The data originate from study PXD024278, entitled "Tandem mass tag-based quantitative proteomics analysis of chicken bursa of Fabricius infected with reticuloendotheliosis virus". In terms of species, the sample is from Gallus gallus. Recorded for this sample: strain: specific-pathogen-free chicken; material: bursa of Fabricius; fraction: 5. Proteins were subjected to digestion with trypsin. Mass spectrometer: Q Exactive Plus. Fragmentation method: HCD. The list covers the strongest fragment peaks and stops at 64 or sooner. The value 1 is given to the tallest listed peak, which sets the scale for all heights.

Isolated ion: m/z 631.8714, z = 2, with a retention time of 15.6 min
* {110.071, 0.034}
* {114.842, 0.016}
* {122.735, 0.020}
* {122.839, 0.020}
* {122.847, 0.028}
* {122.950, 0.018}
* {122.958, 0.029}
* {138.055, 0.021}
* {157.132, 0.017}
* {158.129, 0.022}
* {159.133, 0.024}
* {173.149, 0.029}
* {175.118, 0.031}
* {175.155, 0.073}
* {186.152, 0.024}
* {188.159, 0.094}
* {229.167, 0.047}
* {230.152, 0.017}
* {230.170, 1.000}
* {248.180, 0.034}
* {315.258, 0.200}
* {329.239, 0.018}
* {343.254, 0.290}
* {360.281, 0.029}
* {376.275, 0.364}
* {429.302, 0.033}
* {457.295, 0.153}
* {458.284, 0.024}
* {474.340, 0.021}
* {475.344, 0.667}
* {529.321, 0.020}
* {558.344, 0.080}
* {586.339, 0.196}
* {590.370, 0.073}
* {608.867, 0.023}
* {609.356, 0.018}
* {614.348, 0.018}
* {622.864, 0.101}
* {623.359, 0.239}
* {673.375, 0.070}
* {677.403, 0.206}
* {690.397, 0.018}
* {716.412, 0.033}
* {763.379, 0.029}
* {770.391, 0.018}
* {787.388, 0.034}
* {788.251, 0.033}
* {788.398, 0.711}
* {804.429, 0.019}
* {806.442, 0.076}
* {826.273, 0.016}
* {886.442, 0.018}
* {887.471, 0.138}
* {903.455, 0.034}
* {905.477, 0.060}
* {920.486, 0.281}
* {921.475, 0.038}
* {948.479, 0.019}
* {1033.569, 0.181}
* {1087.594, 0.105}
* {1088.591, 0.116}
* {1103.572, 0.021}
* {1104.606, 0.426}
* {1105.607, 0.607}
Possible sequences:
- (+229.16)-LNESDVK(+229.16) | confident, 99%
Precursor mass error: -0.1 ppm | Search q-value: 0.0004 | Measured neutral mass: 1261.728 Da | Stretches of unproven order: none
Explained peaks: 230.170 whole tag, 315.258 a1, 343.254 b1, 376.275 y1, 429.302 a2, 457.295 b2, 475.344 y2, 558.344 a3, 586.339 b3, 590.370 y3, 622.864 parent-H2O²⁺, 623.359 parent-NH3²⁺, 673.375 b4, 677.403 y4, 770.391 b5-H2O, 788.398 b5, 806.442 y5, 887.471 b6, 903.455 y6-NH3, 920.486 y6